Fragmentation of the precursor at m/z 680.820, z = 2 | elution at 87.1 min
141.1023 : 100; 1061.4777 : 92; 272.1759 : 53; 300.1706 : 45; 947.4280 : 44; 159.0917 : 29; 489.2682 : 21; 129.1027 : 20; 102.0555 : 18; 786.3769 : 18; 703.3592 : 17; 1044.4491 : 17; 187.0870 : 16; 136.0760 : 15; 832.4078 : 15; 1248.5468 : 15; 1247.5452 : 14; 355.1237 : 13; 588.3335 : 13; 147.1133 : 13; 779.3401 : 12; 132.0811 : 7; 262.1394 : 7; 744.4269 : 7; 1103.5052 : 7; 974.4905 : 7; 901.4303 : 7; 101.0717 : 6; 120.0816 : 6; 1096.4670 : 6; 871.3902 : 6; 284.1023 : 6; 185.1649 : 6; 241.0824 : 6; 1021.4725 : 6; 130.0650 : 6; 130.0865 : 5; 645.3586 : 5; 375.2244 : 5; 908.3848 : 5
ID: IWNN(+0.98)EDVNLDK, probability 0.85
Elemental formula: C59H89N15O22
Share of listed intensity explained: 62%
Bonds covered: 10 of 10
Protein match: Nucleolar protein 11 (NOL11, Q9H8H0)
Location: 89-99
Observed mass: 1359.625 Da
Annotation: immonium E 102.0555, y1-H2O 129.1027, y1-NH3 130.0865, y1 147.1133, immonium W 159.0917, y2 262.1394, a2 272.1759, b2 300.1706, y3 375.2244, y4 489.2682, y5 588.3335, y6 703.3592, y7 832.4078, y8 947.4280, y9-NH3 1044.4491, y9 1061.4777, y10 1247.5452, y10+i 1248.5468

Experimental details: Material from Homo sapiens was analysed. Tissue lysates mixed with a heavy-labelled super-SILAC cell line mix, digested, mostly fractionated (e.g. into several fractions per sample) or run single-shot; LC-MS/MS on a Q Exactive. Conditions of this sample: material: cell line. Proteins were digested with trypsin. These are HCD spectra.